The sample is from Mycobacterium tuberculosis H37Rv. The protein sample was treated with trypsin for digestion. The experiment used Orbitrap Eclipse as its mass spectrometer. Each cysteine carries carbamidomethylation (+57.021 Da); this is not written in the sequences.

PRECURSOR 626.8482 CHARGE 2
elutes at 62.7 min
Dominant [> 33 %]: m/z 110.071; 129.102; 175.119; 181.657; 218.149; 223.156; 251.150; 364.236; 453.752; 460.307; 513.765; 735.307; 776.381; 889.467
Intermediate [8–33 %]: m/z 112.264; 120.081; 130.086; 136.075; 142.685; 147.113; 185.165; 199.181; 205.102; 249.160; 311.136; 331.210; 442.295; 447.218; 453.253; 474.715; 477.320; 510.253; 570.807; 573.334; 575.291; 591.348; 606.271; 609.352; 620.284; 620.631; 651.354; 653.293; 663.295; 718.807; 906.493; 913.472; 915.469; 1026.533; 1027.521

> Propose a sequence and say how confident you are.
1. LLHILTDNDAK - firm

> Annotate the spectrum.
- 147.113: y1
- 218.149: y2
- 447.218: y4
- 663.295: y6
- 776.381: y7
- 889.467: y8
- 1026.533: y9
- 513.765: y9 2+
- 364.236: b3
- 477.320: b4
- 129.102: y1-H2O
- 130.086: y1-NH3
- 199.181: a2
- 223.156: int LH-CO
- 251.150: int LH
- 110.071: imm(H)

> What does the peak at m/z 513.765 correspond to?
The ion y9 2+ accounts for m/z 513.765: the last 9 residues (HILTDNDAK), charge 2+.

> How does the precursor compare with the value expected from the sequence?
m/z (calc) = 626.8484; error = -0.4 ppm.

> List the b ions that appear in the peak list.
b3 and b4.

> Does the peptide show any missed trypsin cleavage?
Missed cleavages: none.